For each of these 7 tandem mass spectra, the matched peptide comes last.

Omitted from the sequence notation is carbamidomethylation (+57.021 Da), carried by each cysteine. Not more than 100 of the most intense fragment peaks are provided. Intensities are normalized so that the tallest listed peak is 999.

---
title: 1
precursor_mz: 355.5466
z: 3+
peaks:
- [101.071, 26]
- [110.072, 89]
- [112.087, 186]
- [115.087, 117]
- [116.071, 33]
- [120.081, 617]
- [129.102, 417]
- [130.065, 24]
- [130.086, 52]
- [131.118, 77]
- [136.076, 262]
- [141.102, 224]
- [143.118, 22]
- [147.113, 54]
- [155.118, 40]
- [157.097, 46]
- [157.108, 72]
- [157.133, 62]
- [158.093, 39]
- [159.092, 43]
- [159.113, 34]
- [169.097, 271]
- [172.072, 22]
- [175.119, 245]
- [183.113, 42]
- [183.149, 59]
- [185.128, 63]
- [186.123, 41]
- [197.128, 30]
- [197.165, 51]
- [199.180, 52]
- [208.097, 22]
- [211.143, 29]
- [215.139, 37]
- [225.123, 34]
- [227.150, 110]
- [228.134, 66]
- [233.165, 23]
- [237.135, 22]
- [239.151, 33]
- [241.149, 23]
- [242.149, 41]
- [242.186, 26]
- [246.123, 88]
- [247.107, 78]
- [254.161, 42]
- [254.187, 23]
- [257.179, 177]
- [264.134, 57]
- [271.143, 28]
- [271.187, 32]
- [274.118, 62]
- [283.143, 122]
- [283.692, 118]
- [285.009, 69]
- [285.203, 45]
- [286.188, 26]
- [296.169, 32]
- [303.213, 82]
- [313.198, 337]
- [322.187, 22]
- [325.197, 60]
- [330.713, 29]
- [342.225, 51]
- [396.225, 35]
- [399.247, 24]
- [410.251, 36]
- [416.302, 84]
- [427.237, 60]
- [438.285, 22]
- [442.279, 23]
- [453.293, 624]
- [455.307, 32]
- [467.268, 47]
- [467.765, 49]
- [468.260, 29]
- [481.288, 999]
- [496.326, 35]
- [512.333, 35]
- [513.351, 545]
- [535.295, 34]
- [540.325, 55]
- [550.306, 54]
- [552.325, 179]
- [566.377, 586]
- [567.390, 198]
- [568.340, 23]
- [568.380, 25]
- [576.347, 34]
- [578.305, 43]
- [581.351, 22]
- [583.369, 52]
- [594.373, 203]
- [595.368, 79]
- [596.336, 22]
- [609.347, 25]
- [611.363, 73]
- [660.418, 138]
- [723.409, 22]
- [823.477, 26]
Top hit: LQYFPLKR
Est. probability: 0.99
Assignments: 120.08 -> Imm-F; 513.35 -> y4; 136.08 -> Imm-Y; 175.12 -> y1; 112.09 -> Imm-R-NH3; 257.18 -> y4²⁺; 660.42 -> y5; 416.30 -> y3; 303.21 -> y2; 157.11 -> y1-H2O; 467.77 -> y7-NH3²⁺; 285.20 -> y2-H2O; 242.15 -> b2; 158.09 -> y1-NH3; 496.33 -> y4-NH3; 225.12 -> b2-NH3; 330.71 -> y5²⁺; 823.48 -> y6; 286.19 -> y2-NH3; 101.07 -> Imm-Q

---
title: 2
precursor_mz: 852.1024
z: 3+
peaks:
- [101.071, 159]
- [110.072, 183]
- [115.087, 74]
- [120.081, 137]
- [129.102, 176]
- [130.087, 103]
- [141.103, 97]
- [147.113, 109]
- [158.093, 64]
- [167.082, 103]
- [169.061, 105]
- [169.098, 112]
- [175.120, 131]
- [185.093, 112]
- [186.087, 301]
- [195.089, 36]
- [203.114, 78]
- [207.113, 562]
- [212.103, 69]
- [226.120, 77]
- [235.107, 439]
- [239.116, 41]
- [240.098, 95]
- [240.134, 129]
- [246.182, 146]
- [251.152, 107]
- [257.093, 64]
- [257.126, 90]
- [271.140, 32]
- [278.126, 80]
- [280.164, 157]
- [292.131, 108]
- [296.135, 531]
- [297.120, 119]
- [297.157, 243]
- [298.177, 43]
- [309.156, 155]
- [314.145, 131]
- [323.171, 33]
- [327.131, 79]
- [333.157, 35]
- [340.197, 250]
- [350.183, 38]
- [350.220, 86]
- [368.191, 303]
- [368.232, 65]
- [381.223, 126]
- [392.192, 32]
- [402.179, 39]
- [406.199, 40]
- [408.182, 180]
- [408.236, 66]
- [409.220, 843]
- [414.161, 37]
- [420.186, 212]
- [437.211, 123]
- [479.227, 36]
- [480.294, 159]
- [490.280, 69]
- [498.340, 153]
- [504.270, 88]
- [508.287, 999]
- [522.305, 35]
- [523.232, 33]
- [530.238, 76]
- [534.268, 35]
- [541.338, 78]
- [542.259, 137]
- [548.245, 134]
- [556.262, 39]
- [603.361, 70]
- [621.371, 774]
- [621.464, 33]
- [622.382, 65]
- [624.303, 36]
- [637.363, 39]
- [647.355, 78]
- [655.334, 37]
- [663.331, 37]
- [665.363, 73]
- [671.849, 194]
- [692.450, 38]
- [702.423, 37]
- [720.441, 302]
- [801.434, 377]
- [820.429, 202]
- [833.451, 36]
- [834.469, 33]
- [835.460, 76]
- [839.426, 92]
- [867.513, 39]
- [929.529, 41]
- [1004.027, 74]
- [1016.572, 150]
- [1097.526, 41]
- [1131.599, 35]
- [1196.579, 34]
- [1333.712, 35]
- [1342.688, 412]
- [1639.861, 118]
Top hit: SFGQQPAAGAPSLPNDSKPTVEEVK
Est. probability: 0.99
Assignments: 207.11 -> a2; 235.11 -> b2; 1342.69 -> y12; 801.43 -> y7; 368.19 -> int(QPAA); 297.16 -> int(QPA); 420.19 -> b4; 820.43 -> y15²⁺; 671.85 -> y12²⁺; 129.10 -> y1-H2O; 101.07 -> Imm-Q; 280.16 -> int(PSL-H2O); 1016.57 -> y9; 246.18 -> y2; 542.26 -> int(PNDSK); 120.08 -> Imm-F; 548.25 -> b5; 314.15 -> int(GQQ); 240.13 -> int(PAA); 1639.86 -> y15; 147.11 -> y1; 292.13 -> b3; 130.09 -> y1-NH3; 504.27 -> y4; 327.13 -> int(PND); 226.12 -> int(GAP); 530.24 -> b5-H2O; 1004.03 -> y20²⁺; 298.18 -> int(PSL); 929.53 -> y8; 556.26 -> int(PTVEE); 402.18 -> b4-H2O; 663.33 -> y12-NH3²⁺; 414.16 -> int(PNDS); 655.33 -> int(PTVEEV); 624.30 -> int(PSLPND); 1131.60 -> y10; 333.16 -> int(FGQ); 271.14 -> int(AAGA); 392.19 -> a4

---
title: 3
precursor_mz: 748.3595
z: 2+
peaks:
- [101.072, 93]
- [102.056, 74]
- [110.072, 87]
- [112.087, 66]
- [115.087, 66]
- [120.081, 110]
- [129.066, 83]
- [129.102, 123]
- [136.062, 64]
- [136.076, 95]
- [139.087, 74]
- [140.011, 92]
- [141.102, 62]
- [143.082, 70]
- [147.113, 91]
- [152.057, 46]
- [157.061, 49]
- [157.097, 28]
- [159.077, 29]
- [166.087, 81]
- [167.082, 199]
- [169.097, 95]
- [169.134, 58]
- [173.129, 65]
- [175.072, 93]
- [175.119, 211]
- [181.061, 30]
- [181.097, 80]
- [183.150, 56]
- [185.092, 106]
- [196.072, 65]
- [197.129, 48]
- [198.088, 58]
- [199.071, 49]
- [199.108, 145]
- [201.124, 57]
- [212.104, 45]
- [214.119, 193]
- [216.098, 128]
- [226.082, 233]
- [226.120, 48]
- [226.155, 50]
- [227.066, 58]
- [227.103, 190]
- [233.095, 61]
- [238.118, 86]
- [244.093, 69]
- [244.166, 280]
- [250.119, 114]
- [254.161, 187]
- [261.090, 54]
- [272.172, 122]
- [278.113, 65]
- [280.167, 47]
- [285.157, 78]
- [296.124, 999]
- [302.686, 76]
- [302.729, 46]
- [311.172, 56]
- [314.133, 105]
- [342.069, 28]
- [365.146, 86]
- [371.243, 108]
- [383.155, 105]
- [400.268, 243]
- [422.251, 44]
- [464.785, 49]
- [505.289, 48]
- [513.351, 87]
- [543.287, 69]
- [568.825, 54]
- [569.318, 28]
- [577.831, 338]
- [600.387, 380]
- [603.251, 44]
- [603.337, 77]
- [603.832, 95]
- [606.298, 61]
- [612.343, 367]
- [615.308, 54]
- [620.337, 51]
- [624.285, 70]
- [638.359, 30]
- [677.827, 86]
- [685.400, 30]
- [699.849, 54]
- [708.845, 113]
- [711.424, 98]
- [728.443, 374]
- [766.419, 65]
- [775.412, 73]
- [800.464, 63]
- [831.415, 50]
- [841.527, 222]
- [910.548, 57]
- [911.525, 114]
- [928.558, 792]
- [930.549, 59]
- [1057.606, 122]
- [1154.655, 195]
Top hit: SSS[Phospho]PESLQSIRPK
Est. probability: 0.98
Assignments: 296.12 -> int(PES-H2O); 928.56 -> y8; 600.39 -> y5; 728.44 -> y6; 612.34 -> y11-H3PO4²⁺; 577.83 -> y10²⁺; 244.17 -> y2; 400.27 -> y3; 841.53 -> y7; 1154.66 -> y10; 129.10 -> y1-H2O; 1057.61 -> y9; 911.53 -> y8-NH3; 314.13 -> int(PES); 175.07 -> b2; 101.07 -> Imm-Q; 147.11 -> y1; 513.35 -> y4; 102.06 -> Imm-E; 244.09 -> b3-H3PO4; 112.09 -> Imm-R-NH3; 910.55 -> y8-H2O; 568.83 -> y10-H2O²⁺; 226.16 -> y2-H2O; 464.79 -> y8²⁺; 157.06 -> b2-H2O; 569.32 -> y10-NH3²⁺; 342.07 -> b3

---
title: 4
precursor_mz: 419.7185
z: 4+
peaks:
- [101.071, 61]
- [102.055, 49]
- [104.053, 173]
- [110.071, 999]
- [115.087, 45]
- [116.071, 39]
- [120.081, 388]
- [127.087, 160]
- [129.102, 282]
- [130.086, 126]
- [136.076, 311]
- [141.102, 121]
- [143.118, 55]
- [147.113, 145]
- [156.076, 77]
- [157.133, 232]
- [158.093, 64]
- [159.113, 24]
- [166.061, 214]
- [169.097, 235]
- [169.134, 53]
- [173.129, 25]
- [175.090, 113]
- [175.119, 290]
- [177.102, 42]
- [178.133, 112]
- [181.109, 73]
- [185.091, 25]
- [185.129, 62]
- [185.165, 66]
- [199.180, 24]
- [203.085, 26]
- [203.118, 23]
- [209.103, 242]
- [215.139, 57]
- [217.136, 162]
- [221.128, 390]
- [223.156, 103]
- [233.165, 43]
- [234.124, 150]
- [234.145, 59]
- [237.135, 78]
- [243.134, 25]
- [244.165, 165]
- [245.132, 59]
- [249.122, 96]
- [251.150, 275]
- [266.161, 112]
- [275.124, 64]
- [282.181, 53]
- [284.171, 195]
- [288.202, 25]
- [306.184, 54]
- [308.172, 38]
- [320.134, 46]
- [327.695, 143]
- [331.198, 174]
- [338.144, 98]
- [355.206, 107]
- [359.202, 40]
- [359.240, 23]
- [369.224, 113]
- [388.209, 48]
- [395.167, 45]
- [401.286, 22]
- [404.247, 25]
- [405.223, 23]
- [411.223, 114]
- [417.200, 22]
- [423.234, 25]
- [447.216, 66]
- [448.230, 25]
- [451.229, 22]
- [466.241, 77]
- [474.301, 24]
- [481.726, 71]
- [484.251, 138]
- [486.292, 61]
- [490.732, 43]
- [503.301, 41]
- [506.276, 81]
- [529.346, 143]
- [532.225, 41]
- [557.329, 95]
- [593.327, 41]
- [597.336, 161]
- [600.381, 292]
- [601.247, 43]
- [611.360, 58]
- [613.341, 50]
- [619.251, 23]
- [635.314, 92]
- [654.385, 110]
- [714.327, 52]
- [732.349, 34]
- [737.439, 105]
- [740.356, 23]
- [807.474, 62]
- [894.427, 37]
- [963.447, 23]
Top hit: TFIHHAADSVLEAHK
Est. probability: 0.99
Assignments: 110.07 -> Imm-H; 221.13 -> a2; 120.08 -> Imm-F; 129.10 -> y1-H2O; 284.17 -> y2; 597.34 -> y5; 147.11 -> y1; 484.25 -> y4; 130.09 -> y1-NH3; 266.16 -> y2-H2O; 355.21 -> y3; 338.14 -> int(EAH); 249.12 -> b2; 466.24 -> y4-H2O; 481.73 -> b9-H2O²⁺; 447.22 -> b8²⁺; 102.06 -> Imm-E; 388.21 -> int(IHH); 320.13 -> int(EAH-H2O); 395.17 -> int(HAAD); 490.73 -> b9²⁺; 451.23 -> int(LEAH); 417.20 -> int(HHAA)

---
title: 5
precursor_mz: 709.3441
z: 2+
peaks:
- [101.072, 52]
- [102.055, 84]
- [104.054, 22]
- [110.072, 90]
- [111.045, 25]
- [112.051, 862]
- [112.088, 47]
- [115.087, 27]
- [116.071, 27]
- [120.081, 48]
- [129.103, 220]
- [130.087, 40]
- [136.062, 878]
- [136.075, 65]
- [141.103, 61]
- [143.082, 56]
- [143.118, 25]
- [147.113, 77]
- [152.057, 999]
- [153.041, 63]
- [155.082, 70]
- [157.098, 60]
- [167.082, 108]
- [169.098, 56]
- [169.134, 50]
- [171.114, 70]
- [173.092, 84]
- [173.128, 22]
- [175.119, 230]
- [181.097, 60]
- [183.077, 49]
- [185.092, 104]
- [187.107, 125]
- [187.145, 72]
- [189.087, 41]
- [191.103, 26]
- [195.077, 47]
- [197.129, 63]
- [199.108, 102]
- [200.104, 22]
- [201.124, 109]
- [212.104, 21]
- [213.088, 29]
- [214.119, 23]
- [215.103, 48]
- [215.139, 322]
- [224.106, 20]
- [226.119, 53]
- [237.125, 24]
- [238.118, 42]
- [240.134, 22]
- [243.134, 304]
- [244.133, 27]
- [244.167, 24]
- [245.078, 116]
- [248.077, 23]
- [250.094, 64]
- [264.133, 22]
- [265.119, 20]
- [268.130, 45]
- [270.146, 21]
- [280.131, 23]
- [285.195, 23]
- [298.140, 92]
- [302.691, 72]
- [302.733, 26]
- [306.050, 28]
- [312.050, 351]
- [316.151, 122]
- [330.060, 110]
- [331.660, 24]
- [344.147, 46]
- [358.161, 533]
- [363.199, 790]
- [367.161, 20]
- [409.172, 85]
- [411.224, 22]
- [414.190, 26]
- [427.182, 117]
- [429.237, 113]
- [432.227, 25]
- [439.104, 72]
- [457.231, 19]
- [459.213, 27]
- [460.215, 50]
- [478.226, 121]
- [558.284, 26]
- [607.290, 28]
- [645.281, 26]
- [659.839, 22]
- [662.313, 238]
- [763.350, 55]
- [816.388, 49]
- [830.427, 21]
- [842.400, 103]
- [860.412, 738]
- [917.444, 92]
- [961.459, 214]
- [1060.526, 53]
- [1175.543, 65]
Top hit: IEDVTPTPSDSTR
Est. probability: 0.99
Assignments: 363.20 -> y3; 860.41 -> y8; 358.16 -> b3; 215.14 -> a2; 243.13 -> b2; 662.31 -> y6; 175.12 -> y1; 961.46 -> y9; 316.15 -> int(DVT); 478.23 -> y4; 429.24 -> a4; 842.40 -> y8-H2O; 298.14 -> int(DVT-H2O); 102.06 -> Imm-E; 1060.53 -> y10; 460.22 -> y4-H2O; 112.09 -> Imm-R-NH3; 344.15 -> int(EDV); 645.28 -> y6-NH3; 331.66 -> y6²⁺; 457.23 -> b4

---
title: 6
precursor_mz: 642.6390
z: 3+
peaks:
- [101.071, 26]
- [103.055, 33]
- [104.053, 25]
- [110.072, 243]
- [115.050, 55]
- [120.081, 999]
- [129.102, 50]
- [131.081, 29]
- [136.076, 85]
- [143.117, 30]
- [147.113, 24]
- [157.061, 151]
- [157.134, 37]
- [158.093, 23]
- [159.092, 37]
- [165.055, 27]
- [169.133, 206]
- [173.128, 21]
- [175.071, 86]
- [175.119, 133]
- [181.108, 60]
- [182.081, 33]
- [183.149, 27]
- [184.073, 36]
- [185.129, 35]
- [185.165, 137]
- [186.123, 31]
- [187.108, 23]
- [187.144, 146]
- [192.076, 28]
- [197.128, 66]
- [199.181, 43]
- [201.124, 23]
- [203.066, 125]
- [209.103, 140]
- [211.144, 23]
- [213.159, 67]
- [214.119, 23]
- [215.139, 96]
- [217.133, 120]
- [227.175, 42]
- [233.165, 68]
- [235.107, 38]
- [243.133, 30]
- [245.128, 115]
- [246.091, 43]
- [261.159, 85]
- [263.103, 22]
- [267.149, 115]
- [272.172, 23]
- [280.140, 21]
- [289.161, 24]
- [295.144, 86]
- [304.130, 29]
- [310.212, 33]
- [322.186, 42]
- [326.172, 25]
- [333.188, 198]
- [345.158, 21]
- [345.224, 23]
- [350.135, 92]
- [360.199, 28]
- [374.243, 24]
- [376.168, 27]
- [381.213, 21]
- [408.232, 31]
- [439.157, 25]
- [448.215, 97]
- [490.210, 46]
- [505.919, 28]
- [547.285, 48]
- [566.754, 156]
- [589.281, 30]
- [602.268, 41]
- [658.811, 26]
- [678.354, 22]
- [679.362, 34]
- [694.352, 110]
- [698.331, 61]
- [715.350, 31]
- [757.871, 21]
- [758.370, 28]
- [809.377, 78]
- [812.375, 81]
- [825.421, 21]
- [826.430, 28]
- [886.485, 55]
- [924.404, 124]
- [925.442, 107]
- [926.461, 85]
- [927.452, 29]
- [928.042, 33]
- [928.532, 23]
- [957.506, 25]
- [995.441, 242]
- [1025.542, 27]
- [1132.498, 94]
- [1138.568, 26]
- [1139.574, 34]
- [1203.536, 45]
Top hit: SDFFLLAHADDFVDSAR
Est. probability: 0.99
Assignments: 120.08 -> Imm-F; 110.07 -> Imm-H; 995.44 -> y9; 333.19 -> y3; 566.75 -> y10²⁺; 209.10 -> int(AH); 175.12 -> y1; 203.07 -> b2; 924.40 -> y8; 267.15 -> int(FF-CO); 694.35 -> y6; 448.22 -> y4; 1132.50 -> y10; 350.14 -> b3; 175.07 -> a2; 295.14 -> int(FF); 261.16 -> int(FL); 809.38 -> y7; 233.17 -> int(FL-CO); 181.11 -> int(AH-CO); 547.29 -> y5; 1203.54 -> y11; 199.18 -> int(LL-CO); 227.18 -> int(LL); 322.19 -> int(LAH); 602.27 -> y11²⁺; 235.11 -> int(DF-CO); 157.13 -> int(LA-CO); 185.13 -> int(LA); 715.35 -> y13²⁺; 658.81 -> y12²⁺; 439.16 -> int(HADD); 374.24 -> int(FLL); 158.09 -> y1-NH3; 263.10 -> int(DF); 280.14 -> int(AHA)

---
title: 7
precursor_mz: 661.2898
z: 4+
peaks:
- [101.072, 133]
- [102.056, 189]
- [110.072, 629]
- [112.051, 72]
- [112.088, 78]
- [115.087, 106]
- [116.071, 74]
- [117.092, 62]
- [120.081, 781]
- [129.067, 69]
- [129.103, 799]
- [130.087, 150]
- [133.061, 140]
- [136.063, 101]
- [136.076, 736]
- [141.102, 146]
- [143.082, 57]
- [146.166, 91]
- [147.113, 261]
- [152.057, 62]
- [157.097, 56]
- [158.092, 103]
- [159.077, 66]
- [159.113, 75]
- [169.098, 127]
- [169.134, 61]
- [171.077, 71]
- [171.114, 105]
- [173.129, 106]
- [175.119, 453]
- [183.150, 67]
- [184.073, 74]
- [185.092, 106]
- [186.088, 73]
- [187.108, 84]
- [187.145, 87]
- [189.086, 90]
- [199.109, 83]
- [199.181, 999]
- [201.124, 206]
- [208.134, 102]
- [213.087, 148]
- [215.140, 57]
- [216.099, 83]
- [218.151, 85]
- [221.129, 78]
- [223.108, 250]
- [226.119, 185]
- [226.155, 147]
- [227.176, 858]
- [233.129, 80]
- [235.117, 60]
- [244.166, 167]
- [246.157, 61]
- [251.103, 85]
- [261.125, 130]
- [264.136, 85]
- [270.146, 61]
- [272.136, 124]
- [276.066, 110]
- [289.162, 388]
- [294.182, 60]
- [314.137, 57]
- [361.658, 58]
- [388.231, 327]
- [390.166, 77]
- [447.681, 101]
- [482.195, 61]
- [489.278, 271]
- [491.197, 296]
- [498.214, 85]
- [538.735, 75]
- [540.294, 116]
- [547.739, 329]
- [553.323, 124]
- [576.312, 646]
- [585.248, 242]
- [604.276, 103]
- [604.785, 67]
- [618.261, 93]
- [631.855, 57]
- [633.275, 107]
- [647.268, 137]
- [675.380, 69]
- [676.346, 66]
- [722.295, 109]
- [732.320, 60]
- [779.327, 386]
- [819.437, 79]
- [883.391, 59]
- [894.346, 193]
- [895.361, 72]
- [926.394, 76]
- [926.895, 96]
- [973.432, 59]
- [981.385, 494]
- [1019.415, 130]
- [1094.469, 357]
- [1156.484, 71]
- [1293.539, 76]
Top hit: DRNYS[Phospho]NATDHHPSTFGSVSTVGGR
Est. probability: 0.85
Other contenders: DRNYSNAT[Phospho]DHHPSTFGSVSTVGGR, probability 0.15
Localization is not certain.
Assignments for the first candidate: 120.08 -> Imm-F; 136.08 -> Imm-Y; 576.31 -> y6; 110.07 -> Imm-H; 175.12 -> y1; 289.16 -> y3; 388.23 -> y4; 491.20 -> int(TDHH); 489.28 -> y5; 647.27 -> b11-H3PO4²⁺; 1019.42 -> b9-H3PO4; 272.14 -> b2; 158.09 -> y1-NH3; 618.26 -> b5-H3PO4; 819.44 -> y9; 112.09 -> Imm-R-NH3; 1293.54 -> b11-H3PO4; 1156.48 -> b10-H3PO4; 675.38 -> y7

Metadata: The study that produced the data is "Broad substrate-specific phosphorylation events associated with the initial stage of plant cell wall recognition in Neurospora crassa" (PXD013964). Organism: Neurospora crassa. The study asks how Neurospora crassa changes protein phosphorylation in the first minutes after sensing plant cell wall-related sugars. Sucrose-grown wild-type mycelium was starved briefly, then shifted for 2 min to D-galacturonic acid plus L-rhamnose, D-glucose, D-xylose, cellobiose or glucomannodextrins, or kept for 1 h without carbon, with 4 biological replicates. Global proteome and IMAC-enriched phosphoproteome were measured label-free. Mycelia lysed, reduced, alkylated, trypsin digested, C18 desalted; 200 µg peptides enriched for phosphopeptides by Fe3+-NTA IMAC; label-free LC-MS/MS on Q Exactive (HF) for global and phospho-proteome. Digestion: trypsin.